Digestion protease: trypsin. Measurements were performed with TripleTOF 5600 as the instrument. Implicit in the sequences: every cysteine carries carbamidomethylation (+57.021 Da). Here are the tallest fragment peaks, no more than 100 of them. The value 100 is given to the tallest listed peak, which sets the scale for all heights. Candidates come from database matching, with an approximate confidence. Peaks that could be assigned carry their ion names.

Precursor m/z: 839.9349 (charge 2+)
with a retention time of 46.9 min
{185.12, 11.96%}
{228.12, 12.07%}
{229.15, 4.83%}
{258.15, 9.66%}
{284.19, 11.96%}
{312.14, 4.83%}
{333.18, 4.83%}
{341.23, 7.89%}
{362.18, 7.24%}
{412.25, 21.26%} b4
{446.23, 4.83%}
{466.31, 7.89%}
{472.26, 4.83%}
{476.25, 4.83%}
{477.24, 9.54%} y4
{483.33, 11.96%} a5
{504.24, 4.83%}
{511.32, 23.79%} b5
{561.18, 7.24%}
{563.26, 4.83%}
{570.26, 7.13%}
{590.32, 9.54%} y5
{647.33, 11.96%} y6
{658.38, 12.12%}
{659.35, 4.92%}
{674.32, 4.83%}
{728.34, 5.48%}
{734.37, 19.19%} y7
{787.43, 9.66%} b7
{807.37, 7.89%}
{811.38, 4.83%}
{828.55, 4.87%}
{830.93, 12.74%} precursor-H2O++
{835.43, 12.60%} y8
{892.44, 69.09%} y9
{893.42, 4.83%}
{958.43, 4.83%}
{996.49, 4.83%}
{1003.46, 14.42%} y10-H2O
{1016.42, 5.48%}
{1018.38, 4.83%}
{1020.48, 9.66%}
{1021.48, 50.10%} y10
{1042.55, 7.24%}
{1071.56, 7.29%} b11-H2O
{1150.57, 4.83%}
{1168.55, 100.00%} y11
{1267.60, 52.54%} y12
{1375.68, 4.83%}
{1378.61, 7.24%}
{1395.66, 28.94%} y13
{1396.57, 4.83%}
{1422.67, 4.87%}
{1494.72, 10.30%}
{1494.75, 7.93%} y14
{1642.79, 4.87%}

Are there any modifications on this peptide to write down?
No, none.

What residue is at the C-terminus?
Lysine, symbol K.

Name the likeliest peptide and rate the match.
AIVQVFEGTSGIDSQK
Confidence: very strong